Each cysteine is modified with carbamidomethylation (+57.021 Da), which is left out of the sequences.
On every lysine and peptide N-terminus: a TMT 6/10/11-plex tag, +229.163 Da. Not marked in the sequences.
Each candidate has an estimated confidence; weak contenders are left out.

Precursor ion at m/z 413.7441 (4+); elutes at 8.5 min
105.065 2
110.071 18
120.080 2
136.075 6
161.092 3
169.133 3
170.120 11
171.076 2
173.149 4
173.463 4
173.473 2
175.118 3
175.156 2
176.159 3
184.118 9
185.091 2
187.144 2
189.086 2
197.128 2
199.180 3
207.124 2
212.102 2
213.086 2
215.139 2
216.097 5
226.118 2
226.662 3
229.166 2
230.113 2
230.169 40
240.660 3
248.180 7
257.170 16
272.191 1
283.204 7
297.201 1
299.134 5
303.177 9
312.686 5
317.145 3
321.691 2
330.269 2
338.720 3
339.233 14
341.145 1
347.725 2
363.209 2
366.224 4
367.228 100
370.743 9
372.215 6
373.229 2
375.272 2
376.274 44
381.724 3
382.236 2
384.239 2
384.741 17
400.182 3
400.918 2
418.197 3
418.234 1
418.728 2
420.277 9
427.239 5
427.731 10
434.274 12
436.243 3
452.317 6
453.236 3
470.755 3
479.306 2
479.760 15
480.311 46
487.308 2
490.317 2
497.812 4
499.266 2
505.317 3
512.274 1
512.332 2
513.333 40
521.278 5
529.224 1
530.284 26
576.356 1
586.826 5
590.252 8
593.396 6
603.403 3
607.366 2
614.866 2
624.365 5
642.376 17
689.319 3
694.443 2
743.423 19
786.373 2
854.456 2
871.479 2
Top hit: HIITSQTEHK
Chance of being right: 0.99
PTMs: only the fixed ones
Molecular formula: C67[13C]8H124N18[15N]2O21
Calculated mass: 1650.9459 Da
Error: +0.8 ppm
Organism: Chaetomium thermophilum
Observed mass: 1650.947 Da
Residues whose order the peaks leave open: none
Marked peaks:
y_1	376.274
y_2	513.333
y_2(2+)	257.170
y_3	642.376
y_3(2+)	321.691
y_4	743.423
y_4(2+)	372.215
y_5	871.479
y_5(2+)	436.243
y_6(2+)	479.760
y_7(2+)	530.284
y_8(2+)	586.826
b_1	367.228
b_1(2+)	184.118
b_2	480.311
b_2(2+)	240.660
b_3	593.396
b_3(2+)	297.201
b_4	694.443
b_4(2+)	347.725
y_3-H2O	624.365
y_3-H2O(2+)	312.686
y_4-H2O(2+)	363.209
y_5-NH3	854.456
y_5-H2O(2+)	427.239
y_5-NH3(2+)	427.731
y_6-H2O(2+)	470.755
y_7-H2O(2+)	521.278
b_4-H2O(2+)	338.720
b_5-H2O(2+)	382.236
a_1	339.233
a_2	452.317
internal TS-CO	161.092
internal TS-H2O	171.076
internal IT-CO	187.144
internal TS	189.086
internal IT-H2O	197.128
internal QT-H2O	212.102
internal IT	215.139
internal SQ	216.097
internal QT	230.113
internal TSQ-H2O	299.134
internal TSQ	317.145
immonium H	110.071
tag ion	230.169

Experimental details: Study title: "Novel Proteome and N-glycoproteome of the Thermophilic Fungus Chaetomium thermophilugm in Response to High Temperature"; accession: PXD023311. Biological source: Thermochaetoides thermophila. The sample: strain: CGMCC 3.17990; material: mycelium; medium: CCM medium; time: 3 days growth; temperature: 30, 50 and 55 °C mixed in one TMT set; fraction: 6. Peptides were generated by digestion with trypsin. How were the spectra acquired? On Q Exactive Plus, using HCD.